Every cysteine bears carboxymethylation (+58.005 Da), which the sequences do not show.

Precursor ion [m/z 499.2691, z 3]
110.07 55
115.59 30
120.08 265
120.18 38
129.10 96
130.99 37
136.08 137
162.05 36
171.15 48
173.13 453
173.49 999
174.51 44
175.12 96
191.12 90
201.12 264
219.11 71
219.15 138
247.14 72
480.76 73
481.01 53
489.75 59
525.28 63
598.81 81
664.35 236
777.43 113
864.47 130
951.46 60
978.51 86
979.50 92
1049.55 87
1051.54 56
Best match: SLVFANSISCIKR (0.99)
Matched intensity: 58%
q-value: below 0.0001
Organism: Homo sapiens
Peak labels:
120.08	imm F
173.13	a2
175.12	y1
191.12	int FA-CO
201.12	b2
219.11	int FA
219.15	int VF-CO
247.14	int VF
489.75	y8++
525.28	y9++
598.81	y10++
664.35	y5
777.43	y6
864.47	y7
978.51	y8
979.50	y8 M+1
1049.55	y9

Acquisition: The material is from Homo sapiens. Doxycycline-induced BirA-Rho GTPase, 50 uM biotin 16 h, RIPA lysis, streptavidin pulldown, gel stacking band, trypsin digestion, nanoLC 3 h gradient, Orbitrap Fusion HCD, Mascot search. Sample conditions: material: immortalized podocytes, streptavidin pulldown. Cleavage enzyme: trypsin. Data were collected on Orbitrap Fusion.